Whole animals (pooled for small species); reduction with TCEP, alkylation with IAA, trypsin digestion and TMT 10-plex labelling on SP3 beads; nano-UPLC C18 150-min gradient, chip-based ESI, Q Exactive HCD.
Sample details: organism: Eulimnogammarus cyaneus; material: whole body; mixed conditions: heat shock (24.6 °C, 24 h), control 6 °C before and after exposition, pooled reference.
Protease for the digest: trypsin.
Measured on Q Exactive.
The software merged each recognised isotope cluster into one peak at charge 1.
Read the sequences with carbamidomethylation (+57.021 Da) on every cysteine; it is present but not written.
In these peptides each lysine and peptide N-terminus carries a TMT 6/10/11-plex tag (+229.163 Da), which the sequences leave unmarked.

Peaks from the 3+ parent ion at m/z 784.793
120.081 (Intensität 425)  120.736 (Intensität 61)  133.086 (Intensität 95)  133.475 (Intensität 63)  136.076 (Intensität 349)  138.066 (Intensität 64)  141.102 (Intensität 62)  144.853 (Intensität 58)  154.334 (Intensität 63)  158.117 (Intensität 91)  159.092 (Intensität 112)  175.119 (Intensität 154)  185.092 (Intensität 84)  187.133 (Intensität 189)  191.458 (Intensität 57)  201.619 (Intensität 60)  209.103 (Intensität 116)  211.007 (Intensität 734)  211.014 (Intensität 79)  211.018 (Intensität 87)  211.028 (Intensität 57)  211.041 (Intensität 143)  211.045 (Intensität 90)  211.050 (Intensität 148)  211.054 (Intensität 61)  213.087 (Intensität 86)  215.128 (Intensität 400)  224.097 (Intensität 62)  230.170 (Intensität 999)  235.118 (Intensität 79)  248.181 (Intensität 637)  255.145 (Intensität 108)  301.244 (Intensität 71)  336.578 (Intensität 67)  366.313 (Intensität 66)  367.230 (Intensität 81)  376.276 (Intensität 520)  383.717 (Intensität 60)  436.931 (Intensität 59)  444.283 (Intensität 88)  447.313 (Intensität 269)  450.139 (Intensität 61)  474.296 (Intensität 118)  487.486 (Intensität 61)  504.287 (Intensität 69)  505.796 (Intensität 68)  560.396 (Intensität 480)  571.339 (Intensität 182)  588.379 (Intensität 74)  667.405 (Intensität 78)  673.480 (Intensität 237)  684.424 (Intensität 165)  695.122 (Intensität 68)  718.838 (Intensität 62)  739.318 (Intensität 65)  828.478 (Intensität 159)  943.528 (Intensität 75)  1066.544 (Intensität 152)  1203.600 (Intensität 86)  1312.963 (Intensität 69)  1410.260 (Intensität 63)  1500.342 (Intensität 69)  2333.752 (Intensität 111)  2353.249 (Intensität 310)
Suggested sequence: VNQIGSVTESINAHLLAK (90%)
Chemical formula: C98[13C]8H180N26[15N]2O31
Calculated monoisotopic mass: 2351.3578 Da
Intensity explained: 31%
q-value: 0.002
Observed mass: 2351.357 Da
Residues the ladder does not order: V1-Q3, G5-S6, V7-H14
Marked peaks:
- intact tag, 230.17
- a1, 301.24
- y1, 376.28
- y2, 447.31
- y3, 560.40
- b3, 571.34
- y4, 673.48
- b4, 684.42
- b6, 828.48